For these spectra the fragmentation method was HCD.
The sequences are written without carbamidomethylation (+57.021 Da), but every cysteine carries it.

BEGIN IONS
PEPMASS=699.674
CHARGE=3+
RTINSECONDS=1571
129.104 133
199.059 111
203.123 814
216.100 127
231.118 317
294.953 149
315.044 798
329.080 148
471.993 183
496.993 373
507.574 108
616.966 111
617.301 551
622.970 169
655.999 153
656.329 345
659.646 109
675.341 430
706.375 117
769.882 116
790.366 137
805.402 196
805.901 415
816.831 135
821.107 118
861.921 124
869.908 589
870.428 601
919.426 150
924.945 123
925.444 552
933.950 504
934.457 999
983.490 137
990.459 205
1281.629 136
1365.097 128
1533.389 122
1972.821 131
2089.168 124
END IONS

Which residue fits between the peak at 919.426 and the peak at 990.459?
A gap of 71.033 fits alanine (A), residue mass 71.037.

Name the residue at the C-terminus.
Aspartate, i.e. D.

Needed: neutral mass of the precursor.
Neutral mass = 3 × (m/z − 1.00728) = 2096.000 Da.

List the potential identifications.
MVQEAEKYKAEDEKQRD (very high)

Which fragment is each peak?
ion	m/z
y(15)^2+ isotope	934.457
a(2)	203.123
y(14)^2+	869.908
y(15)-17^2+	925.444
y(15)^2+	933.950
y(5)	675.341
y(16)^3+ isotope	656.329
b(2)	231.118
y(8)	990.459
y(13)^2+	805.402
y(15)^3+	622.970
y(16)^3+	655.999
y(7)	919.426
y(16)^2+	983.490
y(6)	790.366
y(10)	1281.629
y(15)-18^2+	924.945
y(12)^2+	769.882